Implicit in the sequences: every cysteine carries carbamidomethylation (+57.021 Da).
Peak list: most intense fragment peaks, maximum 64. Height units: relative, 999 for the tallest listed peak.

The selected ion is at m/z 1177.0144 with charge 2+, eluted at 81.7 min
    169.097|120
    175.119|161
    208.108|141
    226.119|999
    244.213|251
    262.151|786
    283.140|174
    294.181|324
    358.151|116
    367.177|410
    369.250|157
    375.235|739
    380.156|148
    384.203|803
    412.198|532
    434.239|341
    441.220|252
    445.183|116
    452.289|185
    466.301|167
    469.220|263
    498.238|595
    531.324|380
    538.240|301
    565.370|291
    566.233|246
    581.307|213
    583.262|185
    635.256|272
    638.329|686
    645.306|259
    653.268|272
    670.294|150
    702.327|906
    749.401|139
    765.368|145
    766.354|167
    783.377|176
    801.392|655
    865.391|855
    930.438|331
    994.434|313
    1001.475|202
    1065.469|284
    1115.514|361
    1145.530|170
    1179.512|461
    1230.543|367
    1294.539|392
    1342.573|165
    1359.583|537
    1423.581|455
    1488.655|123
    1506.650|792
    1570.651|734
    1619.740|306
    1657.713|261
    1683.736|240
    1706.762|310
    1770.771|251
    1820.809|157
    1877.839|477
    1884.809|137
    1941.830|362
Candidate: GPAWGNSLFEDNAEYGFGM[Oxidation]FK
Estimated confidence: very strong, 99%
Modified residues: oxidation on M19
Calculated mass: 2352.0157 Da
Precursor mass error: -0.6 ppm
Intensity explained: 77%
Taxon: Entamoeba histolytica
Measured neutral mass: 2352.014 Da
Residues whose order the peaks leave open: G1-A3, F20-K21
Ion assignments: internal-PA (169.097); b3-H2O (208.108); b3 (226.119); y2 (294.181); internal-WGN (358.151); a4 (384.203); b4 (412.198); y4-CH4SO (434.239); y3 (441.220); internal-WGNS (445.183); b5 (469.220); y4 (498.238); b6-NH3 (566.233); y5-CH4SO (581.307); b6 (583.262); y6-CH4SO (638.329); y5 (645.306); b7-NH3 (653.268); b7 (670.294); y6 (702.327); b8-H2O (765.368); b8-NH3 (766.354); b8 (783.377); y7-CH4SO (801.392); y7 (865.391); b9 (930.438); y8 (994.434); y9-CH4SO (1001.475); y9 (1065.469); y10-CH4SO (1115.514); y10 (1179.512); y11-CH4SO (1230.543); y11 (1294.539); b13-NH3 (1342.573); b13 (1359.583); y12 (1423.581); y13-CH4SO (1506.650); y13 (1570.651); y14-CH4SO (1619.740); y14 (1683.736); y15-CH4SO (1706.762); y15 (1770.771); y16-CH4SO (1820.809); y17-CH4SO (1877.839); y16 (1884.809); y17 (1941.830)

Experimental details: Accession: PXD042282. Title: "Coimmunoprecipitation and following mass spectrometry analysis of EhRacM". Species of origin: Entamoeba histolytica HM-1:IMSS. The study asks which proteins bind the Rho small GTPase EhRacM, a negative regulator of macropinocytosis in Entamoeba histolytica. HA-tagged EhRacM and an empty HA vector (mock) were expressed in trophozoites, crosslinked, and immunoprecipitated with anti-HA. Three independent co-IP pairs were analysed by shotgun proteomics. Recorded for this sample: strain: HM-1:IMSS; material: trophozoites; genotype: empty vector (pEhEx-HA mock); treatment: DSP crosslinking; medium: BIS medium; extract: anti-HA co-immunoprecipitation eluate. Proteolysis: trypsin. Note that the instrument was Orbitrap Fusion Lumos.